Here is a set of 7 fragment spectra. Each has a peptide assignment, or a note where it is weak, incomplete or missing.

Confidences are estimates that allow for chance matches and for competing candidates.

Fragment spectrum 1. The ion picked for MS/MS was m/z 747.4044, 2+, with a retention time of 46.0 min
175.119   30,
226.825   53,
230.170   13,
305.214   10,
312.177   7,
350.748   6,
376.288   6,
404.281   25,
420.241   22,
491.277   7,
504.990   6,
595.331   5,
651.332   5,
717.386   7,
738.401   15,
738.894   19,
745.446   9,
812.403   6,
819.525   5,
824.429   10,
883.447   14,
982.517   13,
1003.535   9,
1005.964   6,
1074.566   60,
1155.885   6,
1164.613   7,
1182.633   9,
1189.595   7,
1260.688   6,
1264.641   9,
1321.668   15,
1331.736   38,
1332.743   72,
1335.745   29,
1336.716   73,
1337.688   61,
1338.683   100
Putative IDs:
* (+304.21)-DAGYTAVISHR (firm, 99%)
Formula: C59[13C]7H105N17[15N]2O20
Precursor error: -1.1 ppm
Intensity explained: 29%
Backbone bonds with an ion: 7 of 10
Marked peaks: 175.119: y1 | 305.214: intact tag | 312.177: y2 | 420.241: b1 | 491.277: b2 | 738.401: precursor-H2O++ | 738.894: precursor-NH3++ | 812.403: b5 | 883.447: b6 | 982.517: b7 | 1003.535: y9 | 1074.566: y10 | 1164.613: b9-H2O | 1182.633: b9

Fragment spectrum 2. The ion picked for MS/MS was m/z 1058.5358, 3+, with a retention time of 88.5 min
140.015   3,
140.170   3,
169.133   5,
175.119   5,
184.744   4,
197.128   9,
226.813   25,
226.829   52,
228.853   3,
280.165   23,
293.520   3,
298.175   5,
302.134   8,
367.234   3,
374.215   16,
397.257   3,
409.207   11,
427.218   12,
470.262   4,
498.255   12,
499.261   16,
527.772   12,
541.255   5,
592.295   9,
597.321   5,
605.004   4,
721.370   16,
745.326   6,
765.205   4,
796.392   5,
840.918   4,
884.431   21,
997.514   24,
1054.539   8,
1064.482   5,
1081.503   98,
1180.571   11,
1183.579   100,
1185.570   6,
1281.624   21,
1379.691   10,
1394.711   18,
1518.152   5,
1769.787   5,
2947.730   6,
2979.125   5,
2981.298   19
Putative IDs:
* (+304.21)-TAEDYLGEPVTEAVITVPAYFNDAQR (good, 90%)
Formula: C136[13C]7H218N32[15N]2O47
Precursor error: -1.1 ppm
Intensity explained: 66%
Backbone bonds with an ion: 12 of 25
Marked peaks: 169.133: internal PV-CO | 175.119: y1 | 197.128: internal PV | 280.165: internal PVT-H2O | 298.175: internal PVT | 302.134: internal TEA | 374.215: y3 | 427.218: internal EPVT | 498.255: internal PVTEA | 541.255: y9++ | 597.321: internal PVTEAV | 721.370: b4 | 884.431: b5 | 997.514: b6 | 1054.539: b7 | 1064.482: y9-NH3 | 1081.503: y9 | 1180.571: y10 | 1183.579: b8 | 1281.624: y11 | 1379.691: b10 | 1394.711: y12

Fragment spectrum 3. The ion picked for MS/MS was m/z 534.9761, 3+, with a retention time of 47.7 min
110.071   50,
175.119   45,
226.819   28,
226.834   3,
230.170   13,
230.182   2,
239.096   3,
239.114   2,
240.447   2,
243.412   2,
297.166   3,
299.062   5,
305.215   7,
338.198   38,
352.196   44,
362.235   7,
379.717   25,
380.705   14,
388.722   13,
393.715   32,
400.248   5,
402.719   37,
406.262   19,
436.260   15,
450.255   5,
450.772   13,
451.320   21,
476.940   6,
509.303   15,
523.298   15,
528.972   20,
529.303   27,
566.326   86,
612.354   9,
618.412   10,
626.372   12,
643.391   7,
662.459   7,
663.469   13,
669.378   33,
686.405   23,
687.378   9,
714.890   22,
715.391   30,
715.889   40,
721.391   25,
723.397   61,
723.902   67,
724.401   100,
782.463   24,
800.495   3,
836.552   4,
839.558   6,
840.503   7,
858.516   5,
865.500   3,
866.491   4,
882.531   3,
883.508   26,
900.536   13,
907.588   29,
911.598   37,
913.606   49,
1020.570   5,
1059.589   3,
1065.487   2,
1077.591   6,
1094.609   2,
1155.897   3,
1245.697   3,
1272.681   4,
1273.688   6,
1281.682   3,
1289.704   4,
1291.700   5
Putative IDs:
* (+304.21)-GFGHTLGNALRR (firm, 99%)
Formula: C64[13C]7H116N22[15N]2O18
Precursor error: -0.6 ppm
Intensity explained: 40%
Backbone bonds with an ion: 7 of 11
Marked peaks: 110.071: imm. H | 175.119: y1 | 305.215: intact tag | 352.196: b4++ | 362.235: b1 | 393.715: b5-H2O++ | 400.248: y7++ | 402.719: b5++ | 450.255: b6-H2O++ | 450.772: y8++ | 509.303: b2 | 528.972: precursor-H2O+++ | 529.303: precursor-NH3+++ | 566.326: b3 | 612.354: y5-NH3 | 669.378: y6-NH3 | 686.405: y6 | 782.463: y7-NH3 | 882.531: y8-H2O | 883.508: y8-NH3 | 900.536: y8 | 1020.570: y9-NH3 | 1077.591: y10-NH3 | 1094.609: y10

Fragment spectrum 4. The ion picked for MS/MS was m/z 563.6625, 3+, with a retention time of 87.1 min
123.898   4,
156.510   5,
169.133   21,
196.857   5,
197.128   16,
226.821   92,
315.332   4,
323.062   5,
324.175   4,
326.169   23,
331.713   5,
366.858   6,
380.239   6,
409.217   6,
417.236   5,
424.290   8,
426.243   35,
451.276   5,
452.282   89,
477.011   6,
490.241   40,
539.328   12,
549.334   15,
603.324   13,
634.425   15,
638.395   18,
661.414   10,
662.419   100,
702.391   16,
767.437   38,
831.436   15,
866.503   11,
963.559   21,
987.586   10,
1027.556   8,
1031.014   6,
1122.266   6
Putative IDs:
* (+304.21)-FPLPVEVIPM(+15.99)AR (firm, 99%)
Formula: C73[13C]7H130N16[15N]2O19S
Precursor error: +0.0 ppm
Intensity explained: 74%
Backbone bonds with an ion: 7 of 11
Marked peaks: 169.133: internal PV-CO | 197.128: internal PV | 326.169: internal PVE | 424.290: a1 | 426.243: y4-CH4SO | 452.282: b1 | 490.241: y4 | 539.328: y5-CH4SO | 549.334: b2 | 603.324: y5 | 634.425: a3 | 638.395: y6-CH4SO | 662.419: b3 | 702.391: y6 | 767.437: y7-CH4SO | 831.436: y7 | 866.503: y8-CH4SO | 963.559: y9-CH4SO | 987.586: b6 | 1027.556: y9

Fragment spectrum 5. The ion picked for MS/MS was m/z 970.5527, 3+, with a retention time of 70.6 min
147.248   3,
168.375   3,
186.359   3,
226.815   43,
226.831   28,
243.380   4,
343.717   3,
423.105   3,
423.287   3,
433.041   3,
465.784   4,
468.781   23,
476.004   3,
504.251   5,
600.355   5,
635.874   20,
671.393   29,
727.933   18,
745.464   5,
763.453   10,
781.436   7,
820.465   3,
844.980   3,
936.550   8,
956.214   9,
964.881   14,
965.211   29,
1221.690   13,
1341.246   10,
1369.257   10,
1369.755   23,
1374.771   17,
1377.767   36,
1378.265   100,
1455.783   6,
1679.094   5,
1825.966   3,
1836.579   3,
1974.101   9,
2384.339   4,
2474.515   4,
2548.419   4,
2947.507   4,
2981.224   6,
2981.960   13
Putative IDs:
* (+304.21)-RIINEPTAAALAYGLDK(+304.21)GTGNR (good, 90%)
Formula: C115[13C]14H215N33[15N]4O38
Precursor error: -0.6 ppm
Intensity explained: 36%
Backbone bonds with an ion: 9 of 21
Marked peaks: 465.784: b5++ | 468.781: y6++ | 504.251: y5 | 600.355: b8++ | 635.874: b9++ | 671.393: b10++ | 727.933: b11++ | 763.453: b12++ | 820.465: y13++ | 844.980: b13++ | 936.550: y6 | 964.881: precursor-NH3+++ | 965.211: precursor-NH3+++ isotope | 1221.690: y9 | 1455.783: y11 | 1974.101: b16

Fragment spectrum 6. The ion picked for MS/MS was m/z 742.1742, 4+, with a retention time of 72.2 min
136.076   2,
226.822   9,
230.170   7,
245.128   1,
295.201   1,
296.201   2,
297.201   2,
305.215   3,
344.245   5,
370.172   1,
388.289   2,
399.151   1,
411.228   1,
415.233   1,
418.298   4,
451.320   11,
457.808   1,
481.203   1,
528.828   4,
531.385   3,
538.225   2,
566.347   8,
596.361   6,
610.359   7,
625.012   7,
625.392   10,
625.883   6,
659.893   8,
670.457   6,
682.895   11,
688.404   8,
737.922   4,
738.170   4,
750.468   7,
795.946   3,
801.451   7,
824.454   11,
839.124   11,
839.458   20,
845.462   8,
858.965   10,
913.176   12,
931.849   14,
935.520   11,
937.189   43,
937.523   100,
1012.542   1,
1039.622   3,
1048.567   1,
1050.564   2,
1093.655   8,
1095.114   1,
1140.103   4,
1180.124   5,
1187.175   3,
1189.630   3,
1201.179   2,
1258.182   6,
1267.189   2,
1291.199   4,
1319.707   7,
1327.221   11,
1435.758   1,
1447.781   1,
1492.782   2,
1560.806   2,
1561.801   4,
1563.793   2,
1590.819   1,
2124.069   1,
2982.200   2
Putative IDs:
* (+304.21)-IIRPSANYVGPEDRPFVALDK(+304.21) (firm, 99%)
Formula: C123[13C]14H219N31[15N]4O37
Precursor error: -0.2 ppm
Intensity explained: 39%
Backbone bonds with an ion: 14 of 20
Marked peaks: 136.076: imm. Y | 305.215: intact tag | 344.245: b3++ | 370.172: internal PSAN | 399.151: internal GPED | 415.233: internal PFVA | 418.298: b1 | 451.320: y1 | 528.828: b7++ | 531.385: b2 | 566.347: y2 | 610.359: b8++ | 625.012: b14+++ | 659.893: b9++ | 670.457: b3-NH3 | 682.895: y9++ | 688.404: b10++ | 737.922: precursor-NH3++++ | 738.170: precursor-NH3++++ isotope | 750.468: y4 | 795.946: y11++ | 801.451: b12++ | 824.454: y12++ | 839.124: b20+++ | 839.458: b20+++ isotope | 858.965: b13++ | 1012.542: y15++ | 1039.622: b7-NH3 | 1050.564: b16-NH3++ | 1093.655: y7 | 1140.103: y18++ | 1258.182: b20++

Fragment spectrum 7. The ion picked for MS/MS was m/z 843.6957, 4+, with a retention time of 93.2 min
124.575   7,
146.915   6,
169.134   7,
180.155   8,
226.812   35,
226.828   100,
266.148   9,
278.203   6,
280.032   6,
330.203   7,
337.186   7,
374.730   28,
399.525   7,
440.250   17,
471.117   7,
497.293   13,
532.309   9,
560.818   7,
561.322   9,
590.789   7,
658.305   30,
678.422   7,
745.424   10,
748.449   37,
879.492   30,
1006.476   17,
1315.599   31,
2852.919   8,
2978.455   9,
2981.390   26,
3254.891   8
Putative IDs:
* (+304.21)-TVTAAMLAGLGDALPVSALPPDGTWPMGTTR (tentative, 60%)
Marked peaks: 658.305: y12++ | 748.449: b5 | 879.492: b6 | 1006.476: y9 | 1315.599: y12

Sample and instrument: The peptides result from digestion with trypsin. The measurements were made on Orbitrap Fusion Lumos.